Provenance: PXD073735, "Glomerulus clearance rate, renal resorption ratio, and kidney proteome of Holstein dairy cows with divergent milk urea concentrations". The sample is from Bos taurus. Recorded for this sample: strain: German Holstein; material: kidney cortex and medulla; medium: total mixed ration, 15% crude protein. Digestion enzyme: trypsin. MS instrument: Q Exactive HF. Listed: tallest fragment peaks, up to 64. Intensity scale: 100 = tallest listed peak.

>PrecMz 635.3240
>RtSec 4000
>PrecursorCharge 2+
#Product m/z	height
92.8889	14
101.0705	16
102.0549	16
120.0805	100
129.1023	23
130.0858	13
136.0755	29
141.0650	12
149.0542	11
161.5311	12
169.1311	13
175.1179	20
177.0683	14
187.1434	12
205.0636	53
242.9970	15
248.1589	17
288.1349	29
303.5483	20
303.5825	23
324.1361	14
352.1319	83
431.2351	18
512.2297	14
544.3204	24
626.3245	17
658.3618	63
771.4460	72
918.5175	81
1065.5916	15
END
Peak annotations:
175.1179: y1 +R
431.2351: y3 +QQ
544.3204: y4 +L
658.3618: y5 +N
771.4460: y6 +L
918.5175: y7 +F
1065.5916: y8 +F
205.0636: b2 +M[+15.9949]G
352.1319: b3 +F
141.0650: b2-CH4SO
288.1349: b3-CH4SO
177.0683: a2
324.1361: a3
101.0705: imm. Q
120.0805: imm. F
Assignment: M[+15.9949]GFFLNLQQR (0.99)
Modified residues: oxidation on M1
Elemental formula: C57H88N16O15S
Calculated mass: 1268.6336 Da
Intensity explained: 71%
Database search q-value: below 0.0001
Protein: Protein AAR2 homolog (AAR2, Q08DJ7)
Position in protein: 75-84
Neutral mass: 1268.633 Da
Order not shown by the fragments: M1-G2